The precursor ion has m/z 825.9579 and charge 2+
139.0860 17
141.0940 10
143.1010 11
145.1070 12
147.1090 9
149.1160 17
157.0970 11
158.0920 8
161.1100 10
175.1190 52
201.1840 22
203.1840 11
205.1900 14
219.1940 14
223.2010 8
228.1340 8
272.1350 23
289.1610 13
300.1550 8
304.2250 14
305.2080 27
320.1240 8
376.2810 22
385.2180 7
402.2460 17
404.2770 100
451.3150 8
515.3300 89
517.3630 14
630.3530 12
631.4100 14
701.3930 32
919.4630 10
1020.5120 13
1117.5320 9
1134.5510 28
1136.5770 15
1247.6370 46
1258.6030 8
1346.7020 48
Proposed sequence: [iTRAQ8plex]-VINTW[Dioxidation]ADIINR
How sure: good
Could also be: none
Modifications: an iTRAQ 8-plex tag on the N-terminus and dioxidation on W5
Chemical formula: C66[13C]7H119N20[15N]O22
Share of listed intensity explained: 67%
Cleavages seen: 10 of 10
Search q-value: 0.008
From protein: Photosystem II protein D1 (psbA, A0T0G9)
Location: 313-323
Organism: Phaeodactylum tricornutum
Observed mass: 1649.901 Da
Ion assignments:
175.1190 → y1
289.1610 → y2
402.2460 → y3
515.3300 → y4
630.3530 → y5
701.3930 → y6
919.4630 → y7
1020.5120 → y8
1134.5510 → y9
1247.6370 → y10
404.2770 → b1
517.3630 → b2
631.4100 → b3
1136.5770 → b7
158.0920 → y1-NH3
272.1350 → y2-NH3
385.2180 → y3-NH3
1117.5320 → y9-NH3
376.2810 → a1
228.1340 → internal IN
300.1550 → internal ADI
320.1240 → internal TW[Dioxidation]

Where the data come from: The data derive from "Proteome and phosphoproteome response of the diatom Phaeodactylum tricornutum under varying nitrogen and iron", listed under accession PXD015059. Species sampled: Phaeodactylum tricornutum. Conditions of this sample: material: cells. Digestion protease: trypsin. The instrument was LTQ Orbitrap Velos.